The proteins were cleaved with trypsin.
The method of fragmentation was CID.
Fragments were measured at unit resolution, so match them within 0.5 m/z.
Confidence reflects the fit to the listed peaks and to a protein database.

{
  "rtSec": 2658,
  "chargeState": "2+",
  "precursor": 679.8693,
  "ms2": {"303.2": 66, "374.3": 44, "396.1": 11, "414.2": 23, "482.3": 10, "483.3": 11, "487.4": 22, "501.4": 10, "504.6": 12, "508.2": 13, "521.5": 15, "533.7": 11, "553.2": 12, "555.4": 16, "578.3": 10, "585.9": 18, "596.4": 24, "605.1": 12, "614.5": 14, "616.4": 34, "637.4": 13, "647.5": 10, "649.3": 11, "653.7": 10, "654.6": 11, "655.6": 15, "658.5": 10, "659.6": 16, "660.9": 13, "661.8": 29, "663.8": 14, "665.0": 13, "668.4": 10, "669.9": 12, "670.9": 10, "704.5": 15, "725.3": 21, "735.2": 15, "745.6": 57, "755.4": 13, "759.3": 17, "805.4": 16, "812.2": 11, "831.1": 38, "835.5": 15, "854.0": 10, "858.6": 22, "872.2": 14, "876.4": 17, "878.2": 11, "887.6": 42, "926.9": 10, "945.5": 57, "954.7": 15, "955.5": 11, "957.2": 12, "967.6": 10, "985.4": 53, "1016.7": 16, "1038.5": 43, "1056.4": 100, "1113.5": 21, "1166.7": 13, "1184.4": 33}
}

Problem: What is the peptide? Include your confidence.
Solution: GLTAASLEEIAGAR (confidence 0.99)

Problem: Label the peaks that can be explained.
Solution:
* 303.2 = y3
* 374.3 = y4
* 487.4 = y5
* 616.4 = y6
* 745.6 = y7
* 858.6 = y8
* 945.5 = y9
* 1016.7 = y10
* 414.2 = b5
* 501.4 = b6
* 614.5 = b7
* 985.4 = b10
* 1056.4 = b11
* 1113.5 = b12
* 396.1 = b5-H2O
* 483.3 = b6-H2O
* 596.4 = b7-H2O
* 967.6 = b10-H2O
* 1038.5 = b11-H2O
* 1166.7 = b13-H2O

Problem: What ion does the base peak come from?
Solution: The ion b11 accounts for m/z 1056.4: the first 11 residues (GLTAASLEEIA), charge 1+.